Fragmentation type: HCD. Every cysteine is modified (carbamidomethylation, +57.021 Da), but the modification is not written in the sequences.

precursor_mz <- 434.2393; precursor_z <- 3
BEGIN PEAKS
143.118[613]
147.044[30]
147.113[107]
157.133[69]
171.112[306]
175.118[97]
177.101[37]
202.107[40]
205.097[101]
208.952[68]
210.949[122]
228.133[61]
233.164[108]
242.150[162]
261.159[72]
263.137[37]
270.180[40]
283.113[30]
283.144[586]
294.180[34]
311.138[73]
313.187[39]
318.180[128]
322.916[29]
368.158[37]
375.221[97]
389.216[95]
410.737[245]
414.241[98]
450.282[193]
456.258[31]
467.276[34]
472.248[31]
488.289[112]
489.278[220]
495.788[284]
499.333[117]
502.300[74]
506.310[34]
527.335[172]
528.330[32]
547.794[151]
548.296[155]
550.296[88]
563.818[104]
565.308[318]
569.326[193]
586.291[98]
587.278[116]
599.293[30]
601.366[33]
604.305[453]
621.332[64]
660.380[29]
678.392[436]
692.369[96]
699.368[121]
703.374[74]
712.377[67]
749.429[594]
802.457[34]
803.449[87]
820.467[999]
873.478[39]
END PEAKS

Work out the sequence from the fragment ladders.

Precursor record: m/z 434.2393 | charge 3+ | neutral mass 1299.696 Da.

y series (read from the C-terminus; start 19.018, water plus a proton):
y1 147.113: +128.095 = K
y2 294.180: +147.067 = F
y3 450.282: +156.102 = R
y4 565.308: +115.026 = D
y5 678.392: +113.084 = L/I
y6 749.429: +71.037 = A
y7 820.467: +71.038 = A
How far from the last y ion to MH+? 480.24 = a stretch of undetermined residues

Starting from a proton (1.007), the b series reads from the N-terminus:
b2 311.138: +310.131 = a gap (could be F + Y, in either order)
b3 368.158: +57.020 = G

Joining the ladders at b 368.158 and y 820.467: 113.09 = L/I

Combined: <gap 310.131>GLAALDRFK. These steps give only the mass of each gap. L stands for leucine or isoleucine, which have the same mass.

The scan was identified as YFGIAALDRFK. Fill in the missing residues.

Gap 310.131 -> YF (310.132)
Peptide mass: 1299.698 Da (calculated).

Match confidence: 0.99
Ions assigned: 143.12: int GI-CO; 147.11: y1; 171.11: int GI; 177.10: int FG-CO; 205.10: int FG; 242.15: int GIA; 283.14: a2; 294.18: y2; 311.14: b2; 313.19: int GIAA; 318.18: int FGI; 368.16: b3; 375.22: y6(2+); 389.22: int FGIA; 410.74: y7(2+); 450.28: y3; 456.26: int ALDR; 467.28: y8(2+); 495.79: y9(2+); 565.31: y4; 569.33: y10(2+); 660.38: y5-H2O; 678.39: y5; 749.43: y6; 802.46: y7-H2O; 803.45: y7-NH3; 820.47: y7